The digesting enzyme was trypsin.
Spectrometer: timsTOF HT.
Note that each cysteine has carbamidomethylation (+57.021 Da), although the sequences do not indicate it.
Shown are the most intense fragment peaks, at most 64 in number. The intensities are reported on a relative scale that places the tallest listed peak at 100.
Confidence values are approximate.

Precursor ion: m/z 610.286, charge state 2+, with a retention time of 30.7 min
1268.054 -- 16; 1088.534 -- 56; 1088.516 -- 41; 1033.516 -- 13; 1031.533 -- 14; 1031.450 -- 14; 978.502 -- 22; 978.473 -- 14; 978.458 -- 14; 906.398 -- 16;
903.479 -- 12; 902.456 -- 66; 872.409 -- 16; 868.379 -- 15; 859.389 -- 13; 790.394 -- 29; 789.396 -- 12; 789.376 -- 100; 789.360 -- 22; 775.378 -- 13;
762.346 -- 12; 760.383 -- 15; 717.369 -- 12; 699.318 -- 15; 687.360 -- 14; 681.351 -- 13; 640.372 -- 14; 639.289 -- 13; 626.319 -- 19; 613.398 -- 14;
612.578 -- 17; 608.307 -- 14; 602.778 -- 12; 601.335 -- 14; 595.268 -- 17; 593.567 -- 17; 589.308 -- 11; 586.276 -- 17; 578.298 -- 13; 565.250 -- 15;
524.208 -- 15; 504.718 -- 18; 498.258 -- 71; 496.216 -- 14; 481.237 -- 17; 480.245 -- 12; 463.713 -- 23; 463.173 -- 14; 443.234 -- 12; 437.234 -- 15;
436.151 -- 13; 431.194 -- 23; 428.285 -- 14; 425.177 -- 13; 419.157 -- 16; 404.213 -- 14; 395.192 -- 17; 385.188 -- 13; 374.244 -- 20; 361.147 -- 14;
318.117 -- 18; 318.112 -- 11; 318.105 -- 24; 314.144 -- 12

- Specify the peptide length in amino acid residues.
  It contains 10 residues.

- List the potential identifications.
  MGELYQSYTK
Certainty: 99%
Also possible: nothing close

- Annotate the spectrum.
  318.112 (b3), 395.192 (y6^2), 431.194 (b4), 480.245 (y4-18), 481.237 (y4-17), 498.258 (y4), 608.307 (y5-18), 626.319 (y5), 789.376 (y6), 902.456 (y7), 1088.534 (y9)

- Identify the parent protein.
  Chromosome partition protein Smc (NEF87_002546, A0ABY6HUL0), residues 40 to 49.

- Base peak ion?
  The peak at m/z 789.376 comes from y6, that is, the last 6 residues (YQSYTK), charge 1+.

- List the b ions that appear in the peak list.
  b3 and b4.

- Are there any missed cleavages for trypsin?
  There are none.